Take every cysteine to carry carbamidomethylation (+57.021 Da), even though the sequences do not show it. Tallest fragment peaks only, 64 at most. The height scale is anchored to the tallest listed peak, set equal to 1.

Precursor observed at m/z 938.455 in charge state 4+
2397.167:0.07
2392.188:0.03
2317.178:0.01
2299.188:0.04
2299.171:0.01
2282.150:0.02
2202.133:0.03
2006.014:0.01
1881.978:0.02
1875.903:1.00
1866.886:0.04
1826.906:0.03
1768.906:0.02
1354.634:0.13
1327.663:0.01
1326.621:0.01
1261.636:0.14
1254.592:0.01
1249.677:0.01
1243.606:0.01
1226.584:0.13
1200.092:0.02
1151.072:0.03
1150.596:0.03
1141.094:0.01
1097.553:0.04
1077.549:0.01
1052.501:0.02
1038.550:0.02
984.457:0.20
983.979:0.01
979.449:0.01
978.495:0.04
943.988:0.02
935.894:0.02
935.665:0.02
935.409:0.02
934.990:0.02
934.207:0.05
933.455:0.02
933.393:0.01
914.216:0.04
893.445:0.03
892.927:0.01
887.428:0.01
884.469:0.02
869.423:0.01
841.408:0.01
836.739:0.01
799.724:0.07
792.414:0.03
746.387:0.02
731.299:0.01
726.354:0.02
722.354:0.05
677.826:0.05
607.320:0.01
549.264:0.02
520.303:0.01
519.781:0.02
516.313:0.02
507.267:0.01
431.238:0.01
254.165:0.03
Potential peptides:
1. PRPAAGGDFDIEQPPVHTPSPRS[+79.9663]PSVGEFELVER - 80%
2. PRPAAGGDFDIEQPPVHTPS[+79.9663]PRSPSVGEFELVER - 15%
Same sequence; the site is what is uncertain.
Assigned peaks under the best match: 516.313 -> y4 | 792.414 -> y6 +FE | 978.495 -> y8 +GE | 1077.549 -> y9 +V | 1261.636 -> y11 +PS | 841.408 -> y14++ +PRS[+79.9663] | 933.455 -> y16++ +PS | 983.979 -> y17++ +T | 1052.501 -> y18++ +H | 2397.167 -> y21 +PPV | 799.724 -> y21+++ | 254.165 -> b2 +PR | 607.320 -> b7 | 722.354 -> b8 +D | 869.423 -> b9 +F | 984.457 -> b10 +D | 1097.553 -> b11 +I | 549.264 -> b11++ | 1226.584 -> b12 +E | 1354.634 -> b13 +Q | 677.826 -> b13++ | 726.354 -> b14++ +P | 892.927 -> b17++ +PVH | 884.469 -> y16-H3PO4++ | 934.990 -> y17-H3PO4++ | 2006.014 -> y18-H3PO4 | 2202.133 -> y20-H3PO4 | 2299.188 -> y21-H3PO4 | 1254.592 -> y22-NH3++ | 2392.188 -> b23-H3PO4 | 934.207 -> p-NH3++++ | 1875.903 -> p++ | 431.238 -> internal PPVH

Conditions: Sample details: organism: Hordeum vulgare; strain: Golden Promise; material: embryo; extract: phosphopeptide enrichment (HAMMOC, titania). Cleaved with trypsin. Instrument of acquisition: TripleTOF 5600.